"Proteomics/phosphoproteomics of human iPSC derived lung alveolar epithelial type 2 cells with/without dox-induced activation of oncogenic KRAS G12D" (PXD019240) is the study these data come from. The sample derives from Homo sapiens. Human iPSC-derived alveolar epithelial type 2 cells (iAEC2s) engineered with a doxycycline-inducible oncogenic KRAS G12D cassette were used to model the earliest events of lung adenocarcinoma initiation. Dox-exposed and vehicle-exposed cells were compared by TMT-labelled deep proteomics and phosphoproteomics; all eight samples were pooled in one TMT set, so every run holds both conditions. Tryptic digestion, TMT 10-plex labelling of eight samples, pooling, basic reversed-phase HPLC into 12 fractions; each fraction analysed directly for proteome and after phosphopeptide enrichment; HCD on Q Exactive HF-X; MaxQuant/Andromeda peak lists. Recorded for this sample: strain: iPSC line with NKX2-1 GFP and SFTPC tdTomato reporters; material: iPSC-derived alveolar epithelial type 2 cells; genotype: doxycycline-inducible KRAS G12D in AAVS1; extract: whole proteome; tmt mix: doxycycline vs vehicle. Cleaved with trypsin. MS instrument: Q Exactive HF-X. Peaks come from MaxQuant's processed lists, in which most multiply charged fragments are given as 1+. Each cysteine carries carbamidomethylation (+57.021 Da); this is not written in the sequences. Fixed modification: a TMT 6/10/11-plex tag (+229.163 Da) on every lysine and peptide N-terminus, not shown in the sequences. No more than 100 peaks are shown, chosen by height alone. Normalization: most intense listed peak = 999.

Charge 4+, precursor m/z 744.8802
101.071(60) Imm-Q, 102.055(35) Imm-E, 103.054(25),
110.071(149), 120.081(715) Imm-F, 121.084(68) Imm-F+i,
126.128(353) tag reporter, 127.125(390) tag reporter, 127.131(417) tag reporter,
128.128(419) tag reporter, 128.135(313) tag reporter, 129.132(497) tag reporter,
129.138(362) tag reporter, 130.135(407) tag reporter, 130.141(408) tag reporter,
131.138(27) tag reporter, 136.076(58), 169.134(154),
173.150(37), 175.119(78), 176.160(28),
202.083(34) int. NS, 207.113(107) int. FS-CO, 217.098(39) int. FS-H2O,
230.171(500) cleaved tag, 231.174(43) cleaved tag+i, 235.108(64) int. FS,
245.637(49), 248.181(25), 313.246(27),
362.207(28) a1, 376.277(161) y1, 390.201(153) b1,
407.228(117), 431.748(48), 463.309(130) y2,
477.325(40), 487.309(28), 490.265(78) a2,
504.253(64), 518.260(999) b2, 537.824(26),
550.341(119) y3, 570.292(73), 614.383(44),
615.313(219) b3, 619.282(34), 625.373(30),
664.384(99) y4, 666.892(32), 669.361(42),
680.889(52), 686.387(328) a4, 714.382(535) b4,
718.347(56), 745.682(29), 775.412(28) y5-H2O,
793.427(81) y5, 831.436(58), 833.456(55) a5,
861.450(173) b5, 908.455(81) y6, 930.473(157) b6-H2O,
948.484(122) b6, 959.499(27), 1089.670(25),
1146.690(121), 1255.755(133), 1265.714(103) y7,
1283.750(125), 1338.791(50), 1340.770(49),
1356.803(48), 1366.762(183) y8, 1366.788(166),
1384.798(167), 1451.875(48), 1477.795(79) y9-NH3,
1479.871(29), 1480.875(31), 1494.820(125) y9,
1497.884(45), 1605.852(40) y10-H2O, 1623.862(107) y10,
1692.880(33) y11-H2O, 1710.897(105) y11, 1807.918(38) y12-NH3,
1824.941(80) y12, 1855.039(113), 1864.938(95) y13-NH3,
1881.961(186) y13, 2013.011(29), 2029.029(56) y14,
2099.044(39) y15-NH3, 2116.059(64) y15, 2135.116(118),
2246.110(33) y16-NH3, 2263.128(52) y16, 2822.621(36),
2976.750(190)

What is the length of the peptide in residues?
The peptide has 20 residues.

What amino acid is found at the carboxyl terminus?
Lysine (K).

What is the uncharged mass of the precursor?
The expression (m/z − 1.00728) × 4 evaluates to 2975.492 Da.

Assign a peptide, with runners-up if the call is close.
CQPVFSFGNSEQTKDENSSK
Confidence: 0.99
Alternative assignments: none found